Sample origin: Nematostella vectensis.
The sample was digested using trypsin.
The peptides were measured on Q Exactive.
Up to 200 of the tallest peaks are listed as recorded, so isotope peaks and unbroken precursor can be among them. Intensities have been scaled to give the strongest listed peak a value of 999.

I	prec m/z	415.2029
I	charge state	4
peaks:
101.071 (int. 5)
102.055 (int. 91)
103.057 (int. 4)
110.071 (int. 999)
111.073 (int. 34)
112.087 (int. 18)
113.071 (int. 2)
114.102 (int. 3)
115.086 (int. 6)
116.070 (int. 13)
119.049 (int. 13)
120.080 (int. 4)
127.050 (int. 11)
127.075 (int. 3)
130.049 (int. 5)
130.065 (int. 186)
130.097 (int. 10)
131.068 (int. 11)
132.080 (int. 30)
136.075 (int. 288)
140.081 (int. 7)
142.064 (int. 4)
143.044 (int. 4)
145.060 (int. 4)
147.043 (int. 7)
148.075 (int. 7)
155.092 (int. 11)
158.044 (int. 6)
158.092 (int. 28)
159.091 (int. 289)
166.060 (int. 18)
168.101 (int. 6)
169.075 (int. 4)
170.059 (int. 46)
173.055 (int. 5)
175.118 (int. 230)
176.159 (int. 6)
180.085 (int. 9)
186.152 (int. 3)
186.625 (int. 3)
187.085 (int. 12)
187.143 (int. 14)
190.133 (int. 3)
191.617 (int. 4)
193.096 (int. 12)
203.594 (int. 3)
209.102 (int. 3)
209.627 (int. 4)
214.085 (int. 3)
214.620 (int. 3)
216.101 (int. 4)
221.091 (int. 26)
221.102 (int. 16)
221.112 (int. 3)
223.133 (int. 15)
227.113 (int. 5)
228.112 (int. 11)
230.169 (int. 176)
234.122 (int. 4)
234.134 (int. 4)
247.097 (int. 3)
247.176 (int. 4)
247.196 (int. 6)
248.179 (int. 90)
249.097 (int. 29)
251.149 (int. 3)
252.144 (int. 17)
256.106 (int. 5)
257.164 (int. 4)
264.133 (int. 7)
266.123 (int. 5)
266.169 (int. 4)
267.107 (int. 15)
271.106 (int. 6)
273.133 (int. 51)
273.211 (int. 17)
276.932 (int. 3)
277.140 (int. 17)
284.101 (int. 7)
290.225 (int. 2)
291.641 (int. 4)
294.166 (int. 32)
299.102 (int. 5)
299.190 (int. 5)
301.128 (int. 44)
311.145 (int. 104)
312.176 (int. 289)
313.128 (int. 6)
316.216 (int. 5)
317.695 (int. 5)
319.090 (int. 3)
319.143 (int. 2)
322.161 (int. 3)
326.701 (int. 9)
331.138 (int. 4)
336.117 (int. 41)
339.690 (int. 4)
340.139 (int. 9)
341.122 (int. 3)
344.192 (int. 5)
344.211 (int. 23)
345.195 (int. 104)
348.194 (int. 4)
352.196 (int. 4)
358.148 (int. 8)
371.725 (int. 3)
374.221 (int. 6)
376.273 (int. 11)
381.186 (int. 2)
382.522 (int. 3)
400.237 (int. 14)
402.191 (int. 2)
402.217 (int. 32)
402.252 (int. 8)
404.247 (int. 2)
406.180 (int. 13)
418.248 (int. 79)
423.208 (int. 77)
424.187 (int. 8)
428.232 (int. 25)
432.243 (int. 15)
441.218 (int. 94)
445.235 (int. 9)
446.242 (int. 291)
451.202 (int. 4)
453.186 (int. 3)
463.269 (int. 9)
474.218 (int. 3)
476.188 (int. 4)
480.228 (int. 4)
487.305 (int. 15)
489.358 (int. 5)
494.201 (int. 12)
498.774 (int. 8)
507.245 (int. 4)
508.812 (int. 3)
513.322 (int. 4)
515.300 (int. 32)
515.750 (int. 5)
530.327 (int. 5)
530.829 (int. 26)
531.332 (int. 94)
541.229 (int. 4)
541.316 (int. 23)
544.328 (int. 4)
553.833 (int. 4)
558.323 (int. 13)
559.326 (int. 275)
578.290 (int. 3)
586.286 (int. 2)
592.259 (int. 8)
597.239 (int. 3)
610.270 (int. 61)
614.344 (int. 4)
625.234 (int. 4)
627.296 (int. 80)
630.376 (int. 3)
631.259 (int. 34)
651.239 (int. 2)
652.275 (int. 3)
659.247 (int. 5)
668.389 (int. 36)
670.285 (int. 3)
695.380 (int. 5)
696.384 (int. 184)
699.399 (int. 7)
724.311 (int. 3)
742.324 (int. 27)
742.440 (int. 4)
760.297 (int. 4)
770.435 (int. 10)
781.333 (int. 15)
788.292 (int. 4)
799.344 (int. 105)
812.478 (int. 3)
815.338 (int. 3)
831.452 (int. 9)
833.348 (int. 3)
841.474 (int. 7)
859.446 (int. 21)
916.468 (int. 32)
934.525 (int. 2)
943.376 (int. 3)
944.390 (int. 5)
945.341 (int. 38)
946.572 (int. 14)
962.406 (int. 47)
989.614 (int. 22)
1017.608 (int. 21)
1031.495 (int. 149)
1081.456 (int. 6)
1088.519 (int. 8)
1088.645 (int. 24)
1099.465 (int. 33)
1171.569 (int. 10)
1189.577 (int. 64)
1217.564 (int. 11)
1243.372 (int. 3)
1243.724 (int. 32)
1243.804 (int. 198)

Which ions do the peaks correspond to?
175.118 (y_1 +R), 312.176 (y_2 +H), 441.218 (y_3 +E), 221.112 (y_3 2+), 627.296 (y_4 +W), 742.324 (y_5 +D), 799.344 (y_6 +G), 962.406 (y_7 +Y), 1099.465 (y_8 +H), 345.195 (b_1 +(tmt)-D), 446.242 (b_2 +T), 559.326 (b_3 +I), 696.384 (b_4 +H), 859.446 (b_5 +Y), 916.468 (b_6 +G), 1031.495 (b_7 +D), 1217.564 (b_8 +W), 158.092 (y_1-NH3), 294.166 (y_2-H2O), 423.208 (y_3-H2O), 424.187 (y_3-NH3), 610.270 (y_4-NH3), 724.311 (y_5-H2O), 781.333 (y_6-H2O), 944.390 (y_7-H2O), 1081.456 (y_8-H2O), 541.229 (y_8-H2O 2+), 428.232 (b_2-H2O), 541.316 (b_3-H2O), 339.690 (b_4-H2O 2+), 507.245 (b_7-H2O 2+), 418.248 (a_2), 531.332 (a_3), 668.389 (a_4), 831.452 (a_5), 1189.577 (a_8), 145.060 (internal GD-CO), 173.055 (internal GD), 193.096 (internal YG-CO), 221.091 (internal YG), 249.097 (internal EH-H2O), 251.149 (internal IH), 267.107 (internal EH), 273.133 (internal HY-CO), 301.128 (internal HY), 336.117 (internal YGD), 352.196 (internal TIH), 358.148 (internal HYG), 453.186 (internal WEH), 102.055 (Imm-E), 110.071 (Imm-H), 112.087 (Imm-R-NH3), 136.075 (Imm-Y), 159.091 (Imm-W), 230.169 (intact tag), 103.057 (Imm-E isotope), 111.073 (Imm-H isotope)

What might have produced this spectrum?
#1 (tmt)-DTIHYGDWEHR (confidence 99%)

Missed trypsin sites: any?
None present.

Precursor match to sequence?
Computed m/z 415.2035, giving -1.4 ppm error.